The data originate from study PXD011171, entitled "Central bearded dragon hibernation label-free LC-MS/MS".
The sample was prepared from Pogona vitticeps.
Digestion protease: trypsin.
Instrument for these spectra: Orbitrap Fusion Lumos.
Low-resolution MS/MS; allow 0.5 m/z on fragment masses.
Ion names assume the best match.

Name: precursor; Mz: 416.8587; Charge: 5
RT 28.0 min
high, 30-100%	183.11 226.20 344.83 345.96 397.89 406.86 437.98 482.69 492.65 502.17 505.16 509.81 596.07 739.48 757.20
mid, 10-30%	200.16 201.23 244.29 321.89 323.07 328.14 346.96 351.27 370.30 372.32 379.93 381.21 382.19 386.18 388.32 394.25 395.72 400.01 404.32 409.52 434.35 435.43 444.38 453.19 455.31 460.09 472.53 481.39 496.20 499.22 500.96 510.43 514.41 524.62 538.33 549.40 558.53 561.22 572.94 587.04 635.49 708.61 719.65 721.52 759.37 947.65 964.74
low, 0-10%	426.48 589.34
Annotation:
ion	m/z
b2-H2O	183.11
y2-H2O	226.20
y2 or a3	244.29
y6++	321.89
y4	386.18
y11+++	397.89
y14+++	505.16
y5	514.41
y16+++	561.22
y11++	596.07
y13++	708.61
y7-H2O	721.52
y7	739.48
y14++	757.20
y9-NH3	947.65
y9	964.74
Proposed sequence: LSAKPAPPKPEPKPKKAAPK
Estimated confidence: confident, 99%
Modified residues: none; Theoretical neutral mass: 2079.2568 Da; Mass error: +0.1 ppm; Matched intensity: 30%; Cleavages seen: 9 of 19; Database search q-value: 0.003; Residues the ladder does not order: L1-K4, P5-A6, P8-K9, P10-E11, P12-K13, A17-K20